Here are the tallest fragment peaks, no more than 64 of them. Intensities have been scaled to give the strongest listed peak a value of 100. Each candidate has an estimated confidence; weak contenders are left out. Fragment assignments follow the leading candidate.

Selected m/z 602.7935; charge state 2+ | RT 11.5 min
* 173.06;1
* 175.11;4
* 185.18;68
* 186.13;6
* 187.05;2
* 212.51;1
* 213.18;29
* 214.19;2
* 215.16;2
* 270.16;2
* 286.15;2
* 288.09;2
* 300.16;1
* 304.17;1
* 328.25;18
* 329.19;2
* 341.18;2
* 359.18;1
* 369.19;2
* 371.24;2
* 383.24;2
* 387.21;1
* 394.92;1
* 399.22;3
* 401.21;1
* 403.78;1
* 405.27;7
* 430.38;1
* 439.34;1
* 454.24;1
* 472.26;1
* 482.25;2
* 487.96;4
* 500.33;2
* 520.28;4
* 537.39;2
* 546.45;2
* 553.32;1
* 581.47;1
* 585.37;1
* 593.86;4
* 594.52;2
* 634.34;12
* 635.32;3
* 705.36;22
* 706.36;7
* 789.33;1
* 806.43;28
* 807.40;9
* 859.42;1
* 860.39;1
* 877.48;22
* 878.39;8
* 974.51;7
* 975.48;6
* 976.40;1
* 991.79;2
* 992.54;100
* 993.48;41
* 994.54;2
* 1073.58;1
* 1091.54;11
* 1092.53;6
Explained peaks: y1 = 175.11, a2 = 185.18, b2 = 213.18, y2-H2O = 286.15, b3 = 328.25, a4 = 371.24, b4 = 399.22, y3 = 405.27, y4 = 520.28, y10-H2O 2+ = 537.39, parent-H2O 2+ = 593.86, y5 = 634.34, y5 isotope = 635.32, y6 = 705.36, y6 isotope = 706.36, y7 = 806.43, y7 isotope = 807.40, y8 = 877.48, y8 isotope = 878.39, y9-H2O = 974.51, y9 = 992.54, y9 isotope = 993.48, y10 = 1091.54, y10 isotope = 1092.53
Peptide candidates:
- IVDATANDTER - very high
Modified residues: none
Theoretical neutral mass: 1203.5731 Da
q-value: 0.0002
From protein: Putative aminopeptidase (Ccel_3459, B8I284)
Order not fixed by the main ion series: T9-E10

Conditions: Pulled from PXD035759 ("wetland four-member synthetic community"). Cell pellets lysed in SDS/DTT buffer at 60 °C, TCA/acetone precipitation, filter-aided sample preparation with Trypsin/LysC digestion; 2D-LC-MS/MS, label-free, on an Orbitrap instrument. Sample details: organism: Ruminiclostridium cellulolyticum + Desulfovibrio vulgaris + Methanospirillum hungatei + Methanosaeta concilii; strain: H10 + Hildenborough + JF-1 + GP6; material: cells (quad-culture cell pellet); medium: modified VM medium with 10 g/L cellulose. Digest: trypsin. Note that the data were acquired on LTQ Orbitrap Elite with HCD fragmentation. The fragment scans are low resolution (about ±0.5 m/z).